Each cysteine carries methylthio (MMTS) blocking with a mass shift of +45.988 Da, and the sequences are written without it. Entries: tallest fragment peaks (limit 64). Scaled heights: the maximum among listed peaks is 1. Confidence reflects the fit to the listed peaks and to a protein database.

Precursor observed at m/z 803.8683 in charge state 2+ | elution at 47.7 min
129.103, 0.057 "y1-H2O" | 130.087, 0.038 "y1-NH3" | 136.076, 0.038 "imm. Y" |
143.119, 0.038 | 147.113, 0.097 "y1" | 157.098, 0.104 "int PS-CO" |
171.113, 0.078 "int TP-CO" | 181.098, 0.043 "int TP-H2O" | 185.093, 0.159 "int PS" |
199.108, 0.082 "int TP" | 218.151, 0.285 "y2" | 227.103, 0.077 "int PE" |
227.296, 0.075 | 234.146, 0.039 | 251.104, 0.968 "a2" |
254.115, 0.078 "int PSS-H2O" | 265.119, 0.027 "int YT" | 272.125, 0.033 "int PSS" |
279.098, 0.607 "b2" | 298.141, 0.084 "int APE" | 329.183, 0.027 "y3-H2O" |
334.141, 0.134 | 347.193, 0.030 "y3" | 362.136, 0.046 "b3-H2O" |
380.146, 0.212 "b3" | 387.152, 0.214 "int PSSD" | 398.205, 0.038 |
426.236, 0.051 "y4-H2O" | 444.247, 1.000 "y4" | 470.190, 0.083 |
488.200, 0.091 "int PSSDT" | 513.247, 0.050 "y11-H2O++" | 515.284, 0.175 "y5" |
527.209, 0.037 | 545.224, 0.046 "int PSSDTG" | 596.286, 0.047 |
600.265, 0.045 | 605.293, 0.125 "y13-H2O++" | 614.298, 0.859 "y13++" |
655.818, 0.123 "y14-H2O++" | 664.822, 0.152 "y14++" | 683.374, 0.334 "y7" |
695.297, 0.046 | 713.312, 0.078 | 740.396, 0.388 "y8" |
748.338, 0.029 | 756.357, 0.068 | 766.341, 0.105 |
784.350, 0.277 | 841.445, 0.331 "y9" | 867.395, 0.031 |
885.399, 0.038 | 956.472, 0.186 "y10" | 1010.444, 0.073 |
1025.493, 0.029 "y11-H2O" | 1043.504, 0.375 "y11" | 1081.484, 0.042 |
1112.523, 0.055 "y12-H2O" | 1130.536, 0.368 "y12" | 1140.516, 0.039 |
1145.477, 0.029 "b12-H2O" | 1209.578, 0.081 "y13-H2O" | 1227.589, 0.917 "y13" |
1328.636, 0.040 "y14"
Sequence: DYTPSSDTGPAAPEAK
Confidence: confident
Lower-ranked matches: none in contention
Calculated mass: 1605.7158 Da
Precursor error: +3.9 ppm
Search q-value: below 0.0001
Residues the ladder does not order: D1-Y2, P10-A11

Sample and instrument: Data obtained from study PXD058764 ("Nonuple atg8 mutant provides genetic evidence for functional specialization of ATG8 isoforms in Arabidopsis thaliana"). Biological source: Arabidopsis thaliana. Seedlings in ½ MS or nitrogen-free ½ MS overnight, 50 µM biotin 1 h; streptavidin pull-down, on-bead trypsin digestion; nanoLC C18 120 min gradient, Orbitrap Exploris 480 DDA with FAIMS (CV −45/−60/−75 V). Conditions of this sample: strain: Col-0; material: seedlings, 7-day-old; extract: streptavidin pull-down of biotinylated proteins, on-bead trypsin digest. The peptides come from proteins digested with trypsin. Measured on Orbitrap Exploris 480 (HCD).